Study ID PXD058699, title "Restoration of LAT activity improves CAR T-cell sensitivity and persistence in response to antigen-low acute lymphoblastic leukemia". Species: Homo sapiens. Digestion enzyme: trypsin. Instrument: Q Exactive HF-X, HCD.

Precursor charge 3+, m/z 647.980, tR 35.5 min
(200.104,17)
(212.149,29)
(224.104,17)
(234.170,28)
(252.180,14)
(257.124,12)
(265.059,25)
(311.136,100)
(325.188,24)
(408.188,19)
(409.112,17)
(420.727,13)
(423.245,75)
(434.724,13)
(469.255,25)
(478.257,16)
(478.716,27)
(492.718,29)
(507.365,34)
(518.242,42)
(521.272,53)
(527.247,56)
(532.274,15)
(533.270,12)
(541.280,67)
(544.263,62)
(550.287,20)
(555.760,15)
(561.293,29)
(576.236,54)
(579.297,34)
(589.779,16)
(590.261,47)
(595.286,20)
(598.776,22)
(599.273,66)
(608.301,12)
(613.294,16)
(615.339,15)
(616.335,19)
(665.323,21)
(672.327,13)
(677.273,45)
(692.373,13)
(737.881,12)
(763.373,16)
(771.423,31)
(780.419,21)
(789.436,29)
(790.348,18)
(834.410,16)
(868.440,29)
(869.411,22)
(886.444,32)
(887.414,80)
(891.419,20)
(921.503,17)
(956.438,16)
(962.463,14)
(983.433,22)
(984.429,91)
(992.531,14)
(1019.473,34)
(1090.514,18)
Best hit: QAGIGGEPAAAGAGC[Carbamidomethyl]S[Phospho]PR[Label:13C(6)]PK[Label:2H(4)] - 99%
Elemental formula: C70[13C]6H123[2H]4N26O29PS
Monoisotopic mass: 1940.9173 Da
Bonds covered: 8 of 19
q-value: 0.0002
From protein: Male-specific lethal 1 homolog (MSL1, Q68DK7)
Position in protein: 111-130
Organism: Homo sapiens
Neutral mass: 1940.918 Da
Annotation: 1019.47: y9 | 507.37: y4 | 665.32: y13++ | 891.42: y7 | 595.29: b7-H2O | 616.34: y13-H3PO4++ | 1090.51: y10 | 200.10: b2 | 921.50: y9-H3PO4 | 613.29: b7 | 763.37: b9-H2O | 992.53: y10-H3PO4 | 962.46: y8 | 737.88: y16-H3PO4++ | 257.12: b3